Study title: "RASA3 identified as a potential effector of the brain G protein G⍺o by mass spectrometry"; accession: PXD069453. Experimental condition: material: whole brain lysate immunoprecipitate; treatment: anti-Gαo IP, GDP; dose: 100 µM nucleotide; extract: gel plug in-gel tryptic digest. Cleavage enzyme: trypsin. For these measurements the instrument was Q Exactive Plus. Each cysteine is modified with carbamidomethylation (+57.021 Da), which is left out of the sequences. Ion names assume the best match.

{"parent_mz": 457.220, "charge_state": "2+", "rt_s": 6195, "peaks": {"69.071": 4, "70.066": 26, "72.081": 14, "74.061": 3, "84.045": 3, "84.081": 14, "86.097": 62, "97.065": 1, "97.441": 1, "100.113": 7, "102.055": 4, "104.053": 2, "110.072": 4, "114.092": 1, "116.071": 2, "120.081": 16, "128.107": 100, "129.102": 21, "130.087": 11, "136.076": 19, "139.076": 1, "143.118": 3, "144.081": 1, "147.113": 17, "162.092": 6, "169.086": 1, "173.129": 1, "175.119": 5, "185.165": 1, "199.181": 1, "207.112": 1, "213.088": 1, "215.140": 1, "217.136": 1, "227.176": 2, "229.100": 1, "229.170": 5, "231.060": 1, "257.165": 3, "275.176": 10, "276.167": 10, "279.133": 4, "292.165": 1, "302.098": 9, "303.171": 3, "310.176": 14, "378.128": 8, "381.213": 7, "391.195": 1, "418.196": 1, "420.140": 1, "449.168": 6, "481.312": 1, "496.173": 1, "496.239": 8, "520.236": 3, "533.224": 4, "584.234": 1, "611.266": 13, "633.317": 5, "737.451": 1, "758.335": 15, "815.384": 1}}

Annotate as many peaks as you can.
y1: 147.113
y2: 310.176
y3: 381.213
y4: 496.239
y5: 611.266
y6: 758.335
b2: 303.171
b3: 418.196
b4: 533.224
y1-H2O: 129.102
y1-NH3: 130.087
y2-H2O: 292.165
a1: 128.107
a2: 275.176
int. DD: 231.060
int. DDA: 302.098
int. FDD: 378.128
int. FDDA: 449.168
imm K-NH3: 84.081
imm L/I: 86.097
imm F: 120.081
imm Y: 136.076

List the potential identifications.
[Acetyl]-IFDDAYK
Probability: 90%

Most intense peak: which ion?
m/z 128.107 is labelled a1, which refers to the first residue (I), charge 1+, minus CO.